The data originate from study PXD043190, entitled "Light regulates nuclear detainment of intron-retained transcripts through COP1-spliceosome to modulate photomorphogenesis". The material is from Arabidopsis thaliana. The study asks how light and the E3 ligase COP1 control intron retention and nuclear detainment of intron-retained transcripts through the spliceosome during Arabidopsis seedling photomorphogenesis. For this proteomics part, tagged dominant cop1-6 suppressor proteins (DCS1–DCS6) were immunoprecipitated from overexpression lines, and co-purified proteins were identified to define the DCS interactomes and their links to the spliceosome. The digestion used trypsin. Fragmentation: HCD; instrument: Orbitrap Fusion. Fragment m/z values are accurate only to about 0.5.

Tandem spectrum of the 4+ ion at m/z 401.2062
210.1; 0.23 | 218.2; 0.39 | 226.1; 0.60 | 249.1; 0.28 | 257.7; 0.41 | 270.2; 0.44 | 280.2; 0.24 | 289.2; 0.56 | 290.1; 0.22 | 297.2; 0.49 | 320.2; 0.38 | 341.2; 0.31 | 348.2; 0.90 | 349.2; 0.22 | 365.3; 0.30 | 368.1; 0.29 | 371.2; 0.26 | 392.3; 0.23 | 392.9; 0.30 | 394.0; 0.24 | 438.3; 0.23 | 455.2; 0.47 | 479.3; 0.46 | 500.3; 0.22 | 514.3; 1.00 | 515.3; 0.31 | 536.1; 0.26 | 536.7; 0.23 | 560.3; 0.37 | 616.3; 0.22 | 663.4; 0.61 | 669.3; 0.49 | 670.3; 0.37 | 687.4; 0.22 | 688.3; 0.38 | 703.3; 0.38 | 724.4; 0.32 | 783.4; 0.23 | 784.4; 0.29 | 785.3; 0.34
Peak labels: y2 +AK at 218.2; y3 +A at 289.2; y5 +PQ at 514.3; y8 +PGD at 783.4; y8 2+ at 392.3; b3 +QVH at 365.3; b2-H2O at 210.1; b6-H2O at 687.4; y13 2+ or b6-NH3 at 688.3; y5 iso1 at 515.3
First choice: QVHPDKNPGDPQAAK
Chance of being right: 90%
Runners-up: none found
Modified residues: none
Calculated monoisotopic mass: 1600.7958 Da
Error: -0.0 ppm
Bond coverage: 5 of 14
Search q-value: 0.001
From protein: (thale cress) hypothetical protein (At4g39150, A0A384LIF6)
Position in protein: 32-46
Species: Arabidopsis thaliana
Measured neutral mass: 1600.796 Da
Stretches of unproven order: Q1-H3, P4-N7, P8-D10, P11-Q12, A14-K15